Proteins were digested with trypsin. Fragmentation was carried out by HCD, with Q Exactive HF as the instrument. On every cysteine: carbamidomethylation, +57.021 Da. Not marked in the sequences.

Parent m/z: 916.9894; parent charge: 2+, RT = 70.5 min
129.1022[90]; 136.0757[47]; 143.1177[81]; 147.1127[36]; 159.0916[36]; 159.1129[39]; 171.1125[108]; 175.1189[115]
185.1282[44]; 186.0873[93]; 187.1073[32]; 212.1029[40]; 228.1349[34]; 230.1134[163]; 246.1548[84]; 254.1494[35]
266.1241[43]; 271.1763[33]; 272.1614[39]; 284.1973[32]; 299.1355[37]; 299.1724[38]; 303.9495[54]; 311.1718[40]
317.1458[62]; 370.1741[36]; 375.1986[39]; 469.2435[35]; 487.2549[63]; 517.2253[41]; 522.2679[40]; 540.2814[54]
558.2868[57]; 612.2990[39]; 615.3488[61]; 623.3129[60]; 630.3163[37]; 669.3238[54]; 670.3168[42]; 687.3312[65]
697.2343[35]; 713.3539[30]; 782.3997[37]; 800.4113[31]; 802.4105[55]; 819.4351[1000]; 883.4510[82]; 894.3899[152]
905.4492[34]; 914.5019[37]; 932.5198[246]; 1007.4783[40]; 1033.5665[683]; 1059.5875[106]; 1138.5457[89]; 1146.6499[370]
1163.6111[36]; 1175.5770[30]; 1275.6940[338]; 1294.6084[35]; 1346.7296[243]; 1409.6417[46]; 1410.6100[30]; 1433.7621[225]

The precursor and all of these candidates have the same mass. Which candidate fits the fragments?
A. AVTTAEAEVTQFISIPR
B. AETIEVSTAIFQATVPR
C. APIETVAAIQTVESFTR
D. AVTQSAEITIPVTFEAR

Answer: D, AVTQSAEITIPVTFEAR. How many b and y ions does each candidate match? 3 for A, 1 for B, 1 for C and 18 for D.

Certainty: 99%
Marked peaks: 819.4351: y(7)+, 1033.5665: y(9)+, 1146.6499: y(10)+, 1275.6940: y(11)+, 932.5198: y(8)+, 1346.7296: y(12)+, 1433.7621: y(13)+, 230.1134: internal TQ, 175.1189: y(1)+, 171.1125: b(2)+, 246.1548: y(2)+, 883.4510: b(9)-H2O+, 143.1177: a(2)+, 687.3312: b(7)+, 487.2549: b(5)+, 317.1458: internal TQS, 623.3129: y(5)+, 558.2868: b(6)+, 802.4105: y(7)-NH3+, 540.2814: b(6)-H2O+, 669.3238: b(7)-H2O+, 522.2679: y(4)+, 212.1029: internal TQ-H2O, 375.1986: y(3)+, 272.1614: b(3)+, 782.3997: b(8)-H2O+, 914.5019: y(8)-H2O+, 299.1355: internal TQS-H2O, 469.2435: b(5)-H2O+, 254.1494: b(3)-H2O+, 800.4113: b(8)+